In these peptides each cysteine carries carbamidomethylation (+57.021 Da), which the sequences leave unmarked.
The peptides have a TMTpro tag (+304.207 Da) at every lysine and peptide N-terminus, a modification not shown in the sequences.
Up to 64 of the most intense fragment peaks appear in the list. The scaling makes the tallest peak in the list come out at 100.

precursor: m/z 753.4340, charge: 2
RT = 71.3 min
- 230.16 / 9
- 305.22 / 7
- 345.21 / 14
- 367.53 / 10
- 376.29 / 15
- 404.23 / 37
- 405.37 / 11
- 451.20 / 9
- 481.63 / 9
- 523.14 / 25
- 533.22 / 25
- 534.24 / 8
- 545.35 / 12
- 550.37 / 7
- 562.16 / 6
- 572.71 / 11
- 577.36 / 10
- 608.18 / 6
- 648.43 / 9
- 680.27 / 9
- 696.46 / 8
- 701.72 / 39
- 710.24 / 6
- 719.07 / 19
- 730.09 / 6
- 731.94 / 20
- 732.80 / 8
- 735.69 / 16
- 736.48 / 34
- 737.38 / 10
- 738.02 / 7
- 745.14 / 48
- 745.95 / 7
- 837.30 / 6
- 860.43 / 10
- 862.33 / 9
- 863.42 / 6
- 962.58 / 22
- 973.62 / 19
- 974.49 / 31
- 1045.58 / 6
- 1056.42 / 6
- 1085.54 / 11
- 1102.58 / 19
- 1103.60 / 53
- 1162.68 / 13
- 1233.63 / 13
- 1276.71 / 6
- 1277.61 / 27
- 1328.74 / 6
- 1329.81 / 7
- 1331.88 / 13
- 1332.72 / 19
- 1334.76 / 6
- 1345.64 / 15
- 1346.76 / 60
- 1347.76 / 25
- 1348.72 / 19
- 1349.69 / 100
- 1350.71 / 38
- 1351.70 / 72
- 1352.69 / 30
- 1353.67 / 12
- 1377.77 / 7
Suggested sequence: VENSQVTVAVR [90%]
PTMs: only the fixed ones; Monoisotopic mass: 1504.8534 Da; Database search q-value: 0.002; Species: Homo sapiens; Order not shown by the fragments: N3-Q5, T7-V8, A9-V10
Fragment assignments:
- 230.16 / 9 = ?
- 305.22 / 7 = ?
- 345.21 / 14 = y3
- 367.53 / 10 = ?
- 376.29 / 15 = a1
- 404.23 / 37 = b1
- 405.37 / 11 = b1+i
- 451.20 / 9 = ?
- 481.63 / 9 = ?
- 523.14 / 25 = ?
- 533.22 / 25 = b2
- 534.24 / 8 = b2+i
- 545.35 / 12 = y5
- 550.37 / 7 = ?
- 562.16 / 6 = ?
- 572.71 / 11 = ?
- 577.36 / 10 = ?
- 608.18 / 6 = ?
- 648.43 / 9 = ?
- 680.27 / 9 = ?
- 696.46 / 8 = ?
- 701.72 / 39 = ?
- 710.24 / 6 = ?
- 719.07 / 19 = ?
- 730.09 / 6 = ?
- 731.94 / 20 = ?
- 732.80 / 8 = ?
- 735.69 / 16 = ?
- 736.48 / 34 = ?
- 737.38 / 10 = ?
- 738.02 / 7 = ?
- 745.14 / 48 = ?
- 745.95 / 7 = ?
- 837.30 / 6 = ?
- 860.43 / 10 = ?
- 862.33 / 9 = b5
- 863.42 / 6 = b5+i
- 962.58 / 22 = ?
- 973.62 / 19 = y9
- 974.49 / 31 = ?
- 1045.58 / 6 = b7-17
- 1056.42 / 6 = ?
- 1085.54 / 11 = y10-17
- 1102.58 / 19 = y10
- 1103.60 / 53 = ?
- 1162.68 / 13 = ?
- 1233.63 / 13 = ?
- 1276.71 / 6 = ?
- 1277.61 / 27 = ?
- 1328.74 / 6 = ?
- 1329.81 / 7 = ?
- 1331.88 / 13 = b10
- 1332.72 / 19 = ?
- 1334.76 / 6 = ?
- 1345.64 / 15 = ?
- 1346.76 / 60 = ?
- 1347.76 / 25 = ?
- 1348.72 / 19 = ?
- 1349.69 / 100 = ?
- 1350.71 / 38 = ?
- 1351.70 / 72 = ?
- 1352.69 / 30 = ?
- 1353.67 / 12 = ?
- 1377.77 / 7 = ?

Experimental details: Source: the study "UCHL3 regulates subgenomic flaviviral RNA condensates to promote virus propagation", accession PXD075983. The sample material stems from Homo sapiens. Sample details: strain: HEK293; material: streptavidin pulldown of cell lysate; extract: biotinylated proteins (BASU proximity labelling, streptavidin enrichment); mixed conditions: ZIKV sfRNA-BoxB or control RNA motif, Zika virus or mock infection. For digestion, trypsin was used. Instrument: Q Exactive HF, CID. The fragment scans are low resolution (about ±0.5 m/z).